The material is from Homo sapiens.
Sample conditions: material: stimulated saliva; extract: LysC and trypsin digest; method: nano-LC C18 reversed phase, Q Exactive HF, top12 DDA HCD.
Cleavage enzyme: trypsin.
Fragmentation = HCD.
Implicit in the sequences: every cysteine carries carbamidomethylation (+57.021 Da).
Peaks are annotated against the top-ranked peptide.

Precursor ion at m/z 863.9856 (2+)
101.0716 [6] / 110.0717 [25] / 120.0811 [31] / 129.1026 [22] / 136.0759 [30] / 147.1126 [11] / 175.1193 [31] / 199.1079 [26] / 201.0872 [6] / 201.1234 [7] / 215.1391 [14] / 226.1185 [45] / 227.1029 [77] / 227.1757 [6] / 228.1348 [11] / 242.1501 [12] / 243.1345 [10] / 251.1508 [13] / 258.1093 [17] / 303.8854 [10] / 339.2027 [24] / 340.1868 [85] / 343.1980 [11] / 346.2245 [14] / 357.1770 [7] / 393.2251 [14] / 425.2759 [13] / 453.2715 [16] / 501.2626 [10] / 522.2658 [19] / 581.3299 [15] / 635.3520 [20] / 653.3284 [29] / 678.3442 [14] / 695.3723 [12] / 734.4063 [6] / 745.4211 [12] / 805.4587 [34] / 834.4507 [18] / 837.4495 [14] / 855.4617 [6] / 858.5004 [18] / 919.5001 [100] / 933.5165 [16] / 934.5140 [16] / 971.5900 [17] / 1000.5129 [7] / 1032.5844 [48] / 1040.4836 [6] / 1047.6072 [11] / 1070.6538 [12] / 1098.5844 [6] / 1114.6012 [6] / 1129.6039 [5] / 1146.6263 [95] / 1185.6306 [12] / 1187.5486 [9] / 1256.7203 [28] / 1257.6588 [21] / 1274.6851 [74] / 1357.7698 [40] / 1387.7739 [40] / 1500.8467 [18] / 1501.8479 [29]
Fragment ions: y1+ 175.1193; y3+ 393.2251; y4+ 522.2658; y5+ 635.3520; y7+ 805.4587; y8+ 919.5001; y9+ 1032.5844; y10+ 1146.6263; y11+ 1274.6851; y12+ 1387.7739; y13+ 1500.8467; b2+ 227.1029; b3+ 340.1868; b4+ 453.2715; b5+ 581.3299; b6+ 695.3723; y10-NH3+ 1129.6039; y11-NH3+ 1257.6588; b6-NH3+ 678.3442; a2+ 199.1079; a4+ 425.2759; precursor-NH3++ 855.4617; EA internal 201.0872; Q[+0.9840]L-CO internal 215.1391; LL internal 227.1757; NI internal 228.1348; LQ internal 242.1501; Q[+0.9840]L internal 243.1345; imm Q 101.0716; imm F 120.0811; y13+ isotope 1501.8479
Best hit: PQ[+0.9840]LLQNINGIIEAFR (90%)
Mods: deamidation on Q2
Calculated mass: 1725.9414 Da
Error: +8.8 ppm
Protein match: Cornulin (CRNN, Q9UBG3)
Residues: 2-16
Observed mass: 1725.957 Da
Order not shown by the fragments: P1-Q2, G9-I10, A13-F14